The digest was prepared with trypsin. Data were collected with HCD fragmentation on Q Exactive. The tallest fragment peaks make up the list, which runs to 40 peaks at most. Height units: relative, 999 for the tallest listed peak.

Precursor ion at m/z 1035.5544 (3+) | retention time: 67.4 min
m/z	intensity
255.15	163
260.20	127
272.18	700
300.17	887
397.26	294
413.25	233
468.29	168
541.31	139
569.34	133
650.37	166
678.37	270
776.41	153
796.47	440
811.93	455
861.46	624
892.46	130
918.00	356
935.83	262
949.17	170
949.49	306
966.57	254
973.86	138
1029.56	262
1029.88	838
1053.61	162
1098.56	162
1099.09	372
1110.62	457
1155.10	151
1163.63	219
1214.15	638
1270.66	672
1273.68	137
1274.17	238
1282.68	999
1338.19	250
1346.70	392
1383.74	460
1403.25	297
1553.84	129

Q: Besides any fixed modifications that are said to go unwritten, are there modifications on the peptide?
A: Yes. Reportable: carbamidomethylation on C16.

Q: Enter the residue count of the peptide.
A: Number of residues: 28.

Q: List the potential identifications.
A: WLLQHTEYRPQVAVIC(+57.02)GSGLGGLTAHLK (confidence 0.99)

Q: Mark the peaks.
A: 260.20 -> y(2) | 272.18 -> a(2) | 300.17 -> b(2) | 397.26 -> y(3) | 413.25 -> b(3) | 468.29 -> y(4) | 541.31 -> b(4) | 569.34 -> y(5) | 650.37 -> a(5) | 678.37 -> b(5) | 776.41 -> b(12)++ | 796.47 -> y(8) | 811.93 -> b(13)++ | 861.46 -> b(14)++ | 918.00 -> b(15)++ | 935.83 -> y(26)+++ | 966.57 -> y(10) | 1029.56 -> p-H2O+++ | 1029.88 -> p-NH3+++ | 1053.61 -> y(11) | 1098.56 -> b(19)++ | 1110.62 -> y(12) | 1155.10 -> b(20)++ | 1163.63 -> y(22)++ | 1214.15 -> y(23)++ | 1270.66 -> y(13) | 1273.68 -> y(24)-H2O++ | 1274.17 -> y(24)-NH3++ | 1282.68 -> y(24)++ | 1338.19 -> y(25)-NH3++ | 1346.70 -> y(25)++ | 1383.74 -> y(14) | 1403.25 -> y(26)++ | 1553.84 -> y(16)